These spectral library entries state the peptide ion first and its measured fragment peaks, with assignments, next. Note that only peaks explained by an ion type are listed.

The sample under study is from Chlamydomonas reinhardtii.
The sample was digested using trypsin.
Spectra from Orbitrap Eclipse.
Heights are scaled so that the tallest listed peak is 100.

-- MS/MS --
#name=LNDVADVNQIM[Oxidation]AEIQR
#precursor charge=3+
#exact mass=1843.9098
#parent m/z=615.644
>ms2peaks
763.3760|100 y6 / 699.3783|44 y6-CH4SO / 343.1608|41 b3 / 416.2617|31 y3 / 876.4595|29 y7 / 628.2936|20 b6
303.1777|20 y2 / 228.1341|19 b2 / 969.4636|16 b9 / 438.7340|16 y7++ / 243.1082|15 int. NQ / 175.1188|14 y1
545.3038|14 y4 / 414.2347|13 a4 / 513.2668|12 b5 / 442.2295|11 b4 / 952.4367|11 b9-NH3 / 559.7861|11 y9++
329.1452|9 int. NDV / 382.1922|9 y6++ / 727.3626|9 b7 / 187.1077|9 int. DV-CO / 812.4635|8 y7-CH4SO / 401.1685|8 int. DVAD
400.1824|8 int. NDVA / 286.1393|8 int. DVA / 702.8538|8 y12++ isotope / 1119.5604|7 y9 isotope / 1101.5316|7 y9-NH3 / 215.1026|7 int. DV
230.0773|6 int. ND / 211.1080|6 b2-NH3 / 1118.5598|6 y9 / 342.1783|6 int. VNQ / 493.7595|6 y8-H2O++ / 702.3500|6 y12++
594.3065|5 precursor-CH4SO+++ / 286.1508|5 y2-NH3
Estimated confidence: 0.99